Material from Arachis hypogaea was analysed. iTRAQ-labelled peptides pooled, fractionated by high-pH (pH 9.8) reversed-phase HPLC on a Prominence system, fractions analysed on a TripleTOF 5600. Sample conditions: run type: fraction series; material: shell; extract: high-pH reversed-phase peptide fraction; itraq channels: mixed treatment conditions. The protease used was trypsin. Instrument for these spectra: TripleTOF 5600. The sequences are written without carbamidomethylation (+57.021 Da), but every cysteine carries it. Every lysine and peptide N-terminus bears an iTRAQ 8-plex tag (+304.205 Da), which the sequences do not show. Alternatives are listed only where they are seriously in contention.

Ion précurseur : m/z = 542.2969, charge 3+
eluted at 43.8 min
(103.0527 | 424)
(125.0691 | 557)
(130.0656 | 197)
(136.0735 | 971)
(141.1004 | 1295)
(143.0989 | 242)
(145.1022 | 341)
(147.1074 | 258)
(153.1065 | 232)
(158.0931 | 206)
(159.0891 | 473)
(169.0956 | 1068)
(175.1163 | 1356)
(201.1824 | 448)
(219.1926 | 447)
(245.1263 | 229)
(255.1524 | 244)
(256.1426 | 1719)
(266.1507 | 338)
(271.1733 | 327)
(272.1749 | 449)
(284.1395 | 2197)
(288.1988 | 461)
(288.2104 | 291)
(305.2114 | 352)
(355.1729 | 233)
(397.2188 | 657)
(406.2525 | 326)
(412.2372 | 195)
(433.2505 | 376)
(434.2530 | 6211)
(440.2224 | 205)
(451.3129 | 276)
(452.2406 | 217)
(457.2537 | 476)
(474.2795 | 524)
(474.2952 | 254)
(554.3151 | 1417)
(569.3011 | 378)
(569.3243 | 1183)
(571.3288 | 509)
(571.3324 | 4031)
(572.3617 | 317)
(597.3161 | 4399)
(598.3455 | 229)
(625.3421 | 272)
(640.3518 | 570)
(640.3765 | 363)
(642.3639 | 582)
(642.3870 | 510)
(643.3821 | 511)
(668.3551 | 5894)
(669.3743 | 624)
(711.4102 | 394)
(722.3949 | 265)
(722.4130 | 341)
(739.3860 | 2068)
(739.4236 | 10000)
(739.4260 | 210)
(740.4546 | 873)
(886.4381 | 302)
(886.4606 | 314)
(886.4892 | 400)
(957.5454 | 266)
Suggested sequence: EYAAFPAPWLR
Assignment confidence: near certain, 99%
Elemental formula: C72[13C]7H113N18[15N]O18; Calculated mass: 1623.8716 Da; Precursor mass error: -1.7 ppm; Matched intensity: 66%; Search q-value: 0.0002; Residues the ladder does not order: none
Interpreted peaks:
  175.1163 y1
  288.1988 y2
  474.2795 y3
  571.3324 y4
  642.3639 y5
  739.4260 y6
  886.4892 y7
  957.5454 y8
  434.2530 b1
  597.3161 b2
  668.3551 b3
  739.3860 b4
  886.4606 b5
  158.0931 y1-NH3
  271.1733 y2-NH3
  457.2537 y3-NH3
  554.3151 y4-NH3
  625.3421 y5-NH3
  722.3949 y6-NH3
  406.2525 a1
  569.3243 a2
  640.3518 a3
  141.1004 internal PA-CO
  169.0956 internal PA
  245.1263 internal FP
  256.1426 internal PW-CO
  266.1507 internal PAP
  284.1395 internal PW
  355.1729 internal APW
  397.2188 internal PWL
  136.0735 Imm-Y
  159.0891 Imm-W
  305.2114 tag ion